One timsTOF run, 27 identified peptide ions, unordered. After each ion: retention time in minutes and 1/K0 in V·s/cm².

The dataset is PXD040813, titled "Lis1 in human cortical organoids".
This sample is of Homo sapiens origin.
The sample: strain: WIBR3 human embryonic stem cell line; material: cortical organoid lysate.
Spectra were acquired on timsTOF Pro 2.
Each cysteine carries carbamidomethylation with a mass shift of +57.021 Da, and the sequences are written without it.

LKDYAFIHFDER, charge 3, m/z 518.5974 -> 1/K0 0.821, RT 48.1 min
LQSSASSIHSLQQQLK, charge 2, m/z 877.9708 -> 1/K0 1.090, RT 33.0 min
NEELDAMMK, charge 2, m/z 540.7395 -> 1/K0 0.847, RT 33.3 min
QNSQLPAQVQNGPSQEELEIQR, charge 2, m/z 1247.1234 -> 1/K0 1.188, RT 46.7 min
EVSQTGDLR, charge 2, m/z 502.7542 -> 1/K0 0.769, RT 10.0 min
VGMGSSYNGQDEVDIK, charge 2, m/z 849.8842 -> 1/K0 1.022, RT 36.6 min
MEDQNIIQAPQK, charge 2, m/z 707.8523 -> 1/K0 0.947, RT 30.1 min
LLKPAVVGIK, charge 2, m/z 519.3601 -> 1/K0 0.875, RT 32.2 min
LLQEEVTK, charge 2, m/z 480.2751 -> 1/K0 0.796, RT 19.1 min
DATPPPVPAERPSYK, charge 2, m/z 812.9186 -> 1/K0 0.981, RT 27.7 min
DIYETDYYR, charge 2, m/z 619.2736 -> 1/K0 0.897, RT 37.7 min
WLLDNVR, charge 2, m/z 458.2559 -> 1/K0 0.787, RT 50.3 min
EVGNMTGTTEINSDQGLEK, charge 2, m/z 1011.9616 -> 1/K0 1.107, RT 37.5 min
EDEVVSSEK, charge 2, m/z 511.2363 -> 1/K0 0.801, RT 7.3 min
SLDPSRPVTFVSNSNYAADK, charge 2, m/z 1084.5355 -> 1/K0 1.151, RT 45.6 min
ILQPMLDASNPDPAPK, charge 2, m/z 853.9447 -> 1/K0 1.044, RT 48.7 min
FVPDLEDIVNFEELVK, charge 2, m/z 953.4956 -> 1/K0 1.094, RT 100.9 min
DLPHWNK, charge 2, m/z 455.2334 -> 1/K0 0.768, RT 22.2 min
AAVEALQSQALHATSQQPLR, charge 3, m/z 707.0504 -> 1/K0 0.952, RT 45.0 min
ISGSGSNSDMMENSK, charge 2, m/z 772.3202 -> 1/K0 0.958, RT 12.8 min
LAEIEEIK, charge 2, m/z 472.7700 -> 1/K0 0.788, RT 31.7 min
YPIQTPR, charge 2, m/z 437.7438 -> 1/K0 0.807, RT 20.2 min
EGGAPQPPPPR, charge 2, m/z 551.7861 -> 1/K0 0.813, RT 11.4 min
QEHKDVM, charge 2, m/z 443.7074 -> 1/K0 0.751, RT 0.0 min
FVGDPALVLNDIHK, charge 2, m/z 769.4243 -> 1/K0 1.057, RT 56.4 min
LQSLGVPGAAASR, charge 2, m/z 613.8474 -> 1/K0 0.904, RT 33.2 min
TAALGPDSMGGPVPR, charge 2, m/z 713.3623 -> 1/K0 0.931, RT 39.3 min